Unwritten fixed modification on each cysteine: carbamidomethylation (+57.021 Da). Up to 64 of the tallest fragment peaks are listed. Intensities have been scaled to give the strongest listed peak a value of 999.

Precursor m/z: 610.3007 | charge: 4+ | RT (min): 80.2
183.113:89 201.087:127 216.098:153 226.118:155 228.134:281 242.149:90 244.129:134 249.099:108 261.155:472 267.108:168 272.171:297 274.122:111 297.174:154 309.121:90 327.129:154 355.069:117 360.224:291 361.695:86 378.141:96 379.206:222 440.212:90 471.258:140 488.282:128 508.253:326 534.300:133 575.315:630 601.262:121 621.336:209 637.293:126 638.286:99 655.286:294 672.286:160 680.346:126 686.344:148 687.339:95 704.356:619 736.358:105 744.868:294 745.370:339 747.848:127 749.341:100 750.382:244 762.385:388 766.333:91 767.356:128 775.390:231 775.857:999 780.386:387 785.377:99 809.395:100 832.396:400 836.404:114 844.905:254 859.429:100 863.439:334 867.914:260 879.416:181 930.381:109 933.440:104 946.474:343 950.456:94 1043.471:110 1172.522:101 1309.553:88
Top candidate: IQHELEEAEERADIAESQVNK, probability 0.50; LQHELEEAEERADIAESQVNK, probability 0.50
Fragment ions (top candidate): internal EA at 201.087; internal SQ at 216.098; internal QV at 228.134; b2 at 242.149; y2-NH3 at 244.129; internal HE-H2O at 249.099; y2 at 261.155; internal HE at 267.108; y3 at 360.224; b3 at 379.206; b7++ at 440.212; y4-NH3 at 471.258; y4 at 488.282; b4 at 508.253; y5 at 575.315; b5 at 621.336; y12++ at 680.346; y6-H2O at 686.344; y18+++ at 687.339; y6 at 704.356; y13-NH3++ at 736.358; y13++ at 744.868; y13++ M+1 at 745.370; b6 at 750.382; y7 at 775.390; b13++ at 775.857; y14++ at 780.386; b14++ at 832.396; y15-NH3++ at 836.404; y15++ at 844.905; b15++ at 867.914; b7 at 879.416; b8-NH3 at 933.440; b8 at 950.456

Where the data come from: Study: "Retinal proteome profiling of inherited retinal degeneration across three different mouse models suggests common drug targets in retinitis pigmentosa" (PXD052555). Sample species: Mus musculus. Frozen retinas ground in liquid nitrogen, lysed in SDC buffer, reduced with TCEP, alkylated with chloroacetamide, digested with Lys-C and trypsin, desalted on C18; label-free DDA LC-MS/MS on Q Exactive, MaxQuant/MaxLFQ quantification. Sample details: material: retina; genotype: Pde6b rd10 homozygous; health: retinitis pigmentosa model; time: postnatal day 38; setting: dark rearing to postnatal day 28, then cyclic light rearing for 9 days; sex: female. The protein sample was treated with trypsin for digestion. Peptides were fragmented with HCD and the spectra were recorded on Q Exactive.